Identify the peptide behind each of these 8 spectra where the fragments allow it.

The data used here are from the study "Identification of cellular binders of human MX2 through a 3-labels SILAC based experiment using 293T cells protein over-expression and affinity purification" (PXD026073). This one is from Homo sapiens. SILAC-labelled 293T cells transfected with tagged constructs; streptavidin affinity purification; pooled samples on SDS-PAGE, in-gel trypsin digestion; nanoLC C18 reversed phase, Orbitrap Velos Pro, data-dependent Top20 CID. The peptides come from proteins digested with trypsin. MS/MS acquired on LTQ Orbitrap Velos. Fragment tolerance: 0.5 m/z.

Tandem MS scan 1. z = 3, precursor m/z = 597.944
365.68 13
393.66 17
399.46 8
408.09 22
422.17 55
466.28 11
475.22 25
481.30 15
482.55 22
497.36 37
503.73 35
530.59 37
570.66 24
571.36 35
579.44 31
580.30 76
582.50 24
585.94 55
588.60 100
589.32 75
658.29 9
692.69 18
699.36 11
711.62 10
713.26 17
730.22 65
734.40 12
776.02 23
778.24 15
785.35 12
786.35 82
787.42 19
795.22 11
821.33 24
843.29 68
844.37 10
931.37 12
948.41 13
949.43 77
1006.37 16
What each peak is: 408.09 (y3), 571.36 (y4), 699.36 (y5), 786.35 (y6), 393.66 (y6(2+)), 949.43 (y7), 475.22 (y7(2+)), 588.60 (y9(2+)), 730.22 (b7), 365.68 (b7(2+)), 843.29 (b8), 422.17 (b8(2+)), 1006.37 (b9), 503.73 (b9(2+)), 692.69 (b12(2+)), 821.33 (b14(2+)), 931.37 (y7-H2O), 466.28 (y7-H2O(2+)), 713.26 (b7-NH3), 844.37 (b8 M+1)
Candidates, best first:
1. AM(+15.99)GPENNLYSQYEQK(+4.03)	very high, 99%
Mods: oxidation on M2 and a SILAC label on K15
Bond coverage: 8 of 14
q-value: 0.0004
Neutral mass: 1790.810 Da
Residues whose order the peaks leave open: A1-N6, E13-Q14

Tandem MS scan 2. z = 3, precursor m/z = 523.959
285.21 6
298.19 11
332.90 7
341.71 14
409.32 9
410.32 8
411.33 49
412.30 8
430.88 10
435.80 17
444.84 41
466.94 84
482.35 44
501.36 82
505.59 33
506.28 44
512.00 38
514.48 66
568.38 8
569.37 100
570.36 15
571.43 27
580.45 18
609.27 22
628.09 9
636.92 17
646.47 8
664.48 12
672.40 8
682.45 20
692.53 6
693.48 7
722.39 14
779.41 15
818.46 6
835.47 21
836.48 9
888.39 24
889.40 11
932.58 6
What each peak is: 298.19 (y2), 411.33 (y3), 482.35 (y4), 569.37 (y5), 285.21 (y5(2+)), 682.45 (y6), 341.71 (y6(2+)), 409.32 (b8(2+)), 888.39 (b9), 444.84 (b9(2+)), 501.36 (b10(2+)), 580.45 (b12(2+)), 636.92 (b13(2+)), 693.48 (b14(2+)), 664.48 (y6-H2O), 646.47 (y13-H2O(2+)), 435.80 (b9-H2O(2+)), 571.43 (b12-H2O(2+)), 628.09 (b13-H2O(2+)), 412.30 (y3 M+1), 570.36 (y5 M+1), 889.40 (b9 M+1)
Candidates, best first:
1. LFGHSSTSALSAILR(+10.01)	very high, 99%
Mods: a heavy SILAC label on R15
Bond coverage: 7 of 14
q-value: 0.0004
Neutral mass: 1568.855 Da
Residues whose order the peaks leave open: L1-S8

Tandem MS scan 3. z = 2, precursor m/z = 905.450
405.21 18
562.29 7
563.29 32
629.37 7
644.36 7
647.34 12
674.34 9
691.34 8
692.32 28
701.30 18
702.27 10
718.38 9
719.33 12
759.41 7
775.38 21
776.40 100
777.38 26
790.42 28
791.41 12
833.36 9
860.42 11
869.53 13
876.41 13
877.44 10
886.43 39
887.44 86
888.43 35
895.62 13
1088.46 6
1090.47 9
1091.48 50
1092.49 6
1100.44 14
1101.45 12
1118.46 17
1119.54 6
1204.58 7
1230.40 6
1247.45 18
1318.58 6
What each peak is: 563.29 (y5), 692.32 (y6), 791.41 (y7), 1091.48 (y9), 1204.58 (y10), 1318.58 (y11), 759.41 (y13(2+)), 719.33 (b6), 1118.46 (b9), 1247.45 (b10), 674.34 (y6-H2O), 701.30 (b6-H2O), 1100.44 (b9-H2O), 1230.40 (b10-NH3), 691.34 (a6), 1090.47 (a9), 887.44 (b7-H2O or y8-H2O), 1092.49 (y9 M+1), 1119.54 (b9 M+1)
Candidates, best first:
1. EYAQNIWNVEPSDLK(+4.03)	very high, 99%
Mods: a SILAC label on K15
Bond coverage: 7 of 14
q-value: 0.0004
Neutral mass: 1808.885 Da
Residues whose order the peaks leave open: E1-Y2, A3-Q4, W7-N8, P11-K15

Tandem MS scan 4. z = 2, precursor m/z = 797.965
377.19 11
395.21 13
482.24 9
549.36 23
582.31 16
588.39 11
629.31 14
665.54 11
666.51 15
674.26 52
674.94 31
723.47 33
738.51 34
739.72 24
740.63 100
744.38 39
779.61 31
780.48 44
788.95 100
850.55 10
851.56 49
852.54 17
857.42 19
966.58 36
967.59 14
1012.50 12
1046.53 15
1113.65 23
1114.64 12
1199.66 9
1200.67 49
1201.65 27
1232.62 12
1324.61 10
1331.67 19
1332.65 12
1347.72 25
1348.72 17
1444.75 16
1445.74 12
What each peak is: 549.36 (y5), 738.51 (y7), 851.56 (y8), 966.58 (y9), 1113.65 (y10), 1200.67 (y11), 1347.72 (y12), 674.26 (y12(2+)), 740.63 (y13(2+)), 395.21 (b3), 482.24 (b4), 629.31 (b5), 744.38 (b6), 857.42 (b7), 1046.53 (b9), 1232.62 (b11), 1331.67 (b12), 666.51 (b12(2+)), 1444.75 (b13), 665.54 (y12-H2O(2+)), 377.19 (b3-H2O), 788.95 (precursor-H2O(2+)), 852.54 (y8 M+1), 967.59 (y9 M+1), 1114.64 (y10 M+1), 1201.65 (y11 M+1), 1332.65 (b12 M+1), 1348.72 (y12 M+1), 1445.74 (b13 M+1)
Candidates, best first:
1. DK(+4.03)FSFDLGK(+4.03)GEVIK(+4.03)	very high, 99%
Mods: a SILAC label on K2, a SILAC label on K9 and a SILAC label on K14
Bond coverage: 11 of 13
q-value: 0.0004
Neutral mass: 1593.915 Da
Residues whose order the peaks leave open: G8-K9, G10-E11

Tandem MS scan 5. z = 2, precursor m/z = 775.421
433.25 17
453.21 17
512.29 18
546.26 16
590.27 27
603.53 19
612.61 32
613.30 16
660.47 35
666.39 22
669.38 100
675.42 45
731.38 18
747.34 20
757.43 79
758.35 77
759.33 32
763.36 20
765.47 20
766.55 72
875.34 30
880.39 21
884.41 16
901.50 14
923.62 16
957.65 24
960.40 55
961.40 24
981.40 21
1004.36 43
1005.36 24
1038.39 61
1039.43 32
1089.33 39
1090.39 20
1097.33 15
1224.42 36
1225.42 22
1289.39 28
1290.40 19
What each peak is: 453.21 (y4), 666.39 (y6), 765.47 (y7), 880.39 (y8), 981.40 (y9), 1038.39 (y10), 1224.42 (y11), 612.61 (y11(2+)), 669.38 (y12(2+)), 512.29 (b4), 884.41 (b8), 747.34 (y7-H2O), 766.55 (precursor-H2O(2+)), 1039.43 (y10 M+1), 1225.42 (y11 M+1)
Candidates, best first:
1. LVIWGTDVNVAAC(+57.02)K(+4.03)	very high, 99%
Mods: carbamidomethylation on C13 and a SILAC label on K14
Bond coverage: 8 of 13
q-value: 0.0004
Neutral mass: 1548.827 Da
Residues whose order the peaks leave open: L1-V2, N9-V10, A11-K14

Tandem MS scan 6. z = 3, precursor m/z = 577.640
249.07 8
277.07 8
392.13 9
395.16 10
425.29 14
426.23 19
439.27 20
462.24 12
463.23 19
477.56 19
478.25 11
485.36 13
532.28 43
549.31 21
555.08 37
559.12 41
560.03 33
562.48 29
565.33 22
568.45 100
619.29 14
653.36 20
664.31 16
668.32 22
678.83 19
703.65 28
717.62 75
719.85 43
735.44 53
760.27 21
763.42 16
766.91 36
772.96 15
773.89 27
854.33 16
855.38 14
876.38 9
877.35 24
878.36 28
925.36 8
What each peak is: 763.42 (y6), 877.35 (y7), 439.27 (y7(2+)), 653.36 (y11(2+)), 717.62 (y12(2+)), 773.89 (y13(2+)), 426.23 (b4), 249.07 (b5(2+)), 854.33 (b8), 549.31 (b10(2+))
Candidates, best first:
1. ALIKAELDNELM(+57.02)EGK	low, 45%
2. ALIKAELDNELME(+57.02)GK	very low, 15%
3. something else	low, 40%
Localization is not certain.
Neutral mass: 1729.898 Da

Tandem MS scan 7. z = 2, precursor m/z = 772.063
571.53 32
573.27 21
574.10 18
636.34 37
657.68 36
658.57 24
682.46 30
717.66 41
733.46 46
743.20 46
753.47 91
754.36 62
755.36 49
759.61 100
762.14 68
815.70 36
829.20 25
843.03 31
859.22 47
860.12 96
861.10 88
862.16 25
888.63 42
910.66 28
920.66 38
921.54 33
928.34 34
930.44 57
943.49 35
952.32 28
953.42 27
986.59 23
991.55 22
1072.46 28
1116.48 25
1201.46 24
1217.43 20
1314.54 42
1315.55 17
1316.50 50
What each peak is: nothing assigned
Candidates, best first: not identified
Neutral mass: 1542.111 Da

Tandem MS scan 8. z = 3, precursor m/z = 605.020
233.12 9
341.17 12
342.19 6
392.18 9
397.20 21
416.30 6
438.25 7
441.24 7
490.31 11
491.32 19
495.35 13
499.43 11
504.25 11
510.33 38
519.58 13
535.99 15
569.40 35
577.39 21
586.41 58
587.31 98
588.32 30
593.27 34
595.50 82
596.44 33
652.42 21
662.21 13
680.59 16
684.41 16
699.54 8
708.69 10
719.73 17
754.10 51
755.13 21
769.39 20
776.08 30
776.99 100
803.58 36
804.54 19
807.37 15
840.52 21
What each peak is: 397.20 (y3), 510.33 (y4), 495.35 (y9(2+)), 776.99 (y14(2+)), 490.31 (b4), 652.42 (b12(2+)), 807.37 (b7-NH3), 233.12 (a2)
Candidates, best first:
1. FLNDTTK(+4.03)PVGLLLSER(+6.02)	high, 85%
2. something else	very low, 15%
Mods: a SILAC label on K7 and a heavy SILAC label on R16
Bond coverage: 5 of 15
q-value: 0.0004
Neutral mass: 1812.038 Da
Residues whose order the peaks leave open: F1-L2, N3-D4, T5-K7, P8-L12, S14-R16